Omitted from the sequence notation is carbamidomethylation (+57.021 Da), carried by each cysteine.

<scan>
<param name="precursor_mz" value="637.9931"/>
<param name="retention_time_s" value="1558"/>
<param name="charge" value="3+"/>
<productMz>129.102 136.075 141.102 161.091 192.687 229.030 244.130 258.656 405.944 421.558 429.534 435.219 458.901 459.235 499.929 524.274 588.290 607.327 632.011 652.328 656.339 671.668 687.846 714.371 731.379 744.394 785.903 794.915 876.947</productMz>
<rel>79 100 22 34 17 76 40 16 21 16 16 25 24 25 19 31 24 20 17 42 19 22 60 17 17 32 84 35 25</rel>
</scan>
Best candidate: KAVVTHSSGNHGQALTYAA
Certainty: good
Mods: none
Elemental formula: C82H130N26O27
Precursor mass error: -1.3 ppm
Intensity explained: 44%
From protein: Serine racemase (SRR, Q9GZT4)
Taxon: Homo sapiens
Observed mass: 1910.957 Da
Order not shown by the fragments: K1-G12
Annotation:
  136.08 Imm-Y
  785.90 b16-H2O^2
  687.85 b14^2
  652.33 b13^2
  794.92 b16^2
  161.09 y2
  744.39 b15^2
  588.29 b12^2
  141.10 b3-H2O^2

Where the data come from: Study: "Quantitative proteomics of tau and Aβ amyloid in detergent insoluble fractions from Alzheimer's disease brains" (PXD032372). Sample origin: Homo sapiens. Sample conditions: material: frontal cortex; clinical group: Alzheimer's disease. Digestion of the proteins employed Lys-N. Instrument and fragmentation method: Orbitrap Eclipse, HCD.